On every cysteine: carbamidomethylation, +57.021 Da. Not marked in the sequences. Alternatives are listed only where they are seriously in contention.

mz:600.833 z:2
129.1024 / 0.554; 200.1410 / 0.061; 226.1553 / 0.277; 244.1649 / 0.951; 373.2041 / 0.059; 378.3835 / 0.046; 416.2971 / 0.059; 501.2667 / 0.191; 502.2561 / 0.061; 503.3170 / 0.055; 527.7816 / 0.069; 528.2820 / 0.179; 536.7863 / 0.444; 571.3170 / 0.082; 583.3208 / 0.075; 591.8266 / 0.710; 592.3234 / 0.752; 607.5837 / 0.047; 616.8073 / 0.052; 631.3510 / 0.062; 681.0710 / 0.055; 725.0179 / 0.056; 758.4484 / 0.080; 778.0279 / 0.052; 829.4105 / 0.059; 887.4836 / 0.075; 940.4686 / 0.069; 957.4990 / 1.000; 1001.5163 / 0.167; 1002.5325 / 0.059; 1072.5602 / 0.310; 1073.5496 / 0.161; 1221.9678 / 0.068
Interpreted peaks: b8 at 957.4990, y2 at 244.1649, p-NH3++ at 592.3234, p-H2O++ at 591.8266, y1-H2O at 129.1024, y9++ at 536.7863, y9 at 1072.5602, y2-H2O at 226.1553, y8++ at 501.2667, y9-NH3++ at 528.2820, y8 at 1001.5163, b5 at 571.3170, y6 at 758.4484, y7 at 887.4836, b8-NH3 at 940.4686, b9++ at 527.7816, b2 at 200.1410, y4 at 502.2561, y3 at 373.2041
ID: KANEKKEEPK
Match probability: 0.99
Modified residues: none; Formula: C51H89N15O18; Theoretical neutral mass: 1199.6510 Da; Cleavages seen: 9 of 9; Neutral mass: 1199.651 Da

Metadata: Sample: Homo sapiens. The sample: strain: HCC1937; material: cells; extract: HLA class I bound peptides (immunoprecipitation); method: Q Exactive. MS/MS fragmentation: HCD.